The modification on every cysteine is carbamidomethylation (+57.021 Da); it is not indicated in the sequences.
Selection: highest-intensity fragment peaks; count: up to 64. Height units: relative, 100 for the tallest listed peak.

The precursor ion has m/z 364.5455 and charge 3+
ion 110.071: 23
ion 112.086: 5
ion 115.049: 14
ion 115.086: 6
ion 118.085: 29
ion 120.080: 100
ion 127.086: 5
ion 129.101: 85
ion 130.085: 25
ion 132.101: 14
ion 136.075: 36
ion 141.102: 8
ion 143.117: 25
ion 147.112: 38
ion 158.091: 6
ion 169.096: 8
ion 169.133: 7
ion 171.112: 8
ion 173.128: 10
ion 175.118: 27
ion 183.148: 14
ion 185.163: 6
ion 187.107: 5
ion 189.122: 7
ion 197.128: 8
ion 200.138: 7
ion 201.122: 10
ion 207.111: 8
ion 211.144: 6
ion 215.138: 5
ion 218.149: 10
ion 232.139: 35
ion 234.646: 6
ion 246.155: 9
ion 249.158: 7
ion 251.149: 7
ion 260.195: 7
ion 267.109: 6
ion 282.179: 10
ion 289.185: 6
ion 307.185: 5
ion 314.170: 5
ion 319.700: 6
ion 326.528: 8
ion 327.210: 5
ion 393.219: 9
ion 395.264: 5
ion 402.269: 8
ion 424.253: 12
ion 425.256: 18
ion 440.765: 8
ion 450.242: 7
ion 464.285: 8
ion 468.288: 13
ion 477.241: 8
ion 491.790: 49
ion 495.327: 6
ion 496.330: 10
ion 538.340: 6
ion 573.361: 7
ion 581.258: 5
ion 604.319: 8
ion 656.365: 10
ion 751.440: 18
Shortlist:
#1 GGPLEHVIAAK | 0.99
Mods: none
Theoretical neutral mass: 1090.6135 Da
Precursor mass error: +1.1 ppm
Matched intensity: 28%
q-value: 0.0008
Precursor neutral mass: 1090.615 Da
Annotated peaks: {"imm(H)": 110.07, "b2+": 115.05, "y1-H2O+": 129.10, "y1-NH3+": 130.09, "y1+": 147.11, "y2-H2O+": 200.14, "y2-NH3+": 201.12, "y2+": 218.15, "y3+": 289.19, "y6++": 319.70, "y9+++": 326.53, "b8-H2O++": 393.22, "y4+": 402.27, "y8++": 440.77}

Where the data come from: Ex vivo fecal microbiota cultured with drugs; proteins trypsin-digested; label-free nanoLC-MS/MS on C18 tip column, 1 h gradient, Orbitrap Exploris 480, DDA top-15 HCD. Sample details: organism: human gut metagenome; material: feces (ex vivo cultured gut microbiota). For digestion, trypsin was used. Data were collected with HCD fragmentation on Orbitrap Exploris 480.